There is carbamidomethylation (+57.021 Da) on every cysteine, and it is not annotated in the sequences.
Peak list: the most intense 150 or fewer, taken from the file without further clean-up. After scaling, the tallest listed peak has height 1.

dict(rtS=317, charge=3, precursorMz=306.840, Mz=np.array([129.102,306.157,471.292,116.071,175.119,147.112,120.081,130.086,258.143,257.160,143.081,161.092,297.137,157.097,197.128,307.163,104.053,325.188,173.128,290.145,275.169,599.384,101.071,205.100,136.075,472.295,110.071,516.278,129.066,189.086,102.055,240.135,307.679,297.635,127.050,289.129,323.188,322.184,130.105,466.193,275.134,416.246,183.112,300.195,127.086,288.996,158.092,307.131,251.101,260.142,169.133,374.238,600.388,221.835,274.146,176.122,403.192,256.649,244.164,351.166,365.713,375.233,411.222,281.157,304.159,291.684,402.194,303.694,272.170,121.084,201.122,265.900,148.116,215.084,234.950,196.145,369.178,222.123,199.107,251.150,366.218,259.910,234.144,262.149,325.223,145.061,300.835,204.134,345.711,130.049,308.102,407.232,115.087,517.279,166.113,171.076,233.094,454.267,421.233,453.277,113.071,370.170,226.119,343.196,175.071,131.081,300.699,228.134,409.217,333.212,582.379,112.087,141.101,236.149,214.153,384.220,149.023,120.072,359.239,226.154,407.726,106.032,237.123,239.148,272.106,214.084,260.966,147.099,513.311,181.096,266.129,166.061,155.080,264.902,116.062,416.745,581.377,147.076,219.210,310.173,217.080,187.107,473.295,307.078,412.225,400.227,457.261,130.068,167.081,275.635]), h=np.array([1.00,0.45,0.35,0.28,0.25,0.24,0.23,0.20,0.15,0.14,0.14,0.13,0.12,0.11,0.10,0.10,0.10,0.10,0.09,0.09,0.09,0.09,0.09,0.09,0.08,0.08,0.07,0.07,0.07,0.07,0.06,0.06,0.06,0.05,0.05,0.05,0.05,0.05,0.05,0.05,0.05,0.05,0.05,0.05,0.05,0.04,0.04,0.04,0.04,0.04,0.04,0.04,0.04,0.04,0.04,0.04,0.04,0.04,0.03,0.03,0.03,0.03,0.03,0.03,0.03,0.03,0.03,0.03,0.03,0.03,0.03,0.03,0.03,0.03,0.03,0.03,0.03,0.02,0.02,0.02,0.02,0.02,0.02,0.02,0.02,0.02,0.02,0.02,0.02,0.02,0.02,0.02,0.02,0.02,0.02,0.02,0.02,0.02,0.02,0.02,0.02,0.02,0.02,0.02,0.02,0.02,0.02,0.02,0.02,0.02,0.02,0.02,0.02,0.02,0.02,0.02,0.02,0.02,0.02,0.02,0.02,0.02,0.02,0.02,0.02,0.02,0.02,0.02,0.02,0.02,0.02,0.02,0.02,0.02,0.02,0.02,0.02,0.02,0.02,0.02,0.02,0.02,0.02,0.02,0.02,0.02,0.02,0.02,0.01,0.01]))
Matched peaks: y1 147.11 | y2 275.17 | y3 374.24 | y4 471.29 | y4^2+ 236.15 | y5 599.38 | y5^2+ 300.20 | y6^2+ 365.71 | b2 189.09 | y1-H2O 129.10 | y1-NH3 130.09 | y2-H2O 257.16 | y2-NH3 258.14 | y4-H2O 453.28 | y4-NH3 454.27 | y5-NH3^2+ 291.68 | y7-H2O^2+ 407.23 | y7-NH3^2+ 407.73 | b2-H2O 171.08 | a2 161.09 | precursor-H2O^3+ 300.84 | internal-PVQ 325.19 | internal-KPV 325.22 | imm(Q) 101.07 | imm(M) 104.05 | y1 isotope 148.12 | y5^2+ isotope 300.70 | y6^2+ isotope 366.22 | y4 isotope 472.30 | y4 2nd isotope 473.30 | y5 isotope 600.39
Call: STMKPVQK - 99%
Formula: C39H71N11O12S
Share of listed intensity explained: 39%
Bonds covered: 6 of 7
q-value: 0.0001
Protein match: Endoplasmic reticulum chaperone BiP (HSPA5, P11021)
Residues: 337-344
Protein's organism: Homo sapiens
Order not shown by the fragments: S1-T2

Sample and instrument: The sample under study is from Homo sapiens. Conditions of this sample: strain: HEK293T; material: cell lysate; extract: anti-FLAG immunoprecipitate, 3×FLAG peptide eluate; time: 48 h after transfection. Protease for the digest: trypsin. Fragment spectra were generated by HCD and measured on Q Exactive HF.